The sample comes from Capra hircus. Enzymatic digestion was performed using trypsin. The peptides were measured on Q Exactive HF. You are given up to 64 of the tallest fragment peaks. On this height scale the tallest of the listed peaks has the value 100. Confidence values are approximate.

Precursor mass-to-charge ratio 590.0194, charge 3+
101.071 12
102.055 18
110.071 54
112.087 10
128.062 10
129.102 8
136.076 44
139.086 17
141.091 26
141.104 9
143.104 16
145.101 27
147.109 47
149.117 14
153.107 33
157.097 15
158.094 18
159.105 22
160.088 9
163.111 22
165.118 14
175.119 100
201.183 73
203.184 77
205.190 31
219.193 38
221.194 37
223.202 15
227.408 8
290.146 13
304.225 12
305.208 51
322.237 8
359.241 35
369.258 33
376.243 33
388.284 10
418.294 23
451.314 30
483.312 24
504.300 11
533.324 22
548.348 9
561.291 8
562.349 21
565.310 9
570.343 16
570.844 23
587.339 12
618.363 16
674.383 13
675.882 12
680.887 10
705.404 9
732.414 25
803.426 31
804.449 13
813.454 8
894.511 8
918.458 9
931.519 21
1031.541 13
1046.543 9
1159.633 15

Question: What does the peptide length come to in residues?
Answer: Number of residues: 10.

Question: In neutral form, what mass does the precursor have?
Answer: 1767.036 Da, from (m/z − 1.00728) × 3.

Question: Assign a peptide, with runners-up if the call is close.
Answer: [iTRAQ8plex]-K[iTRAQ8plex]LDASILEDR
Assignment confidence: 0.98
Other possibilities: n/a

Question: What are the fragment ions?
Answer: {"175.119": "y1", "290.146": "y2", "803.426": "y7", "918.458": "y8", "1031.541": "y9", "369.258": "b1(2+)", "483.312": "b3(2+)", "562.349": "b5(2+)", "158.094": "y1-17", "102.055": "imm E", "112.087": "imm R-17"}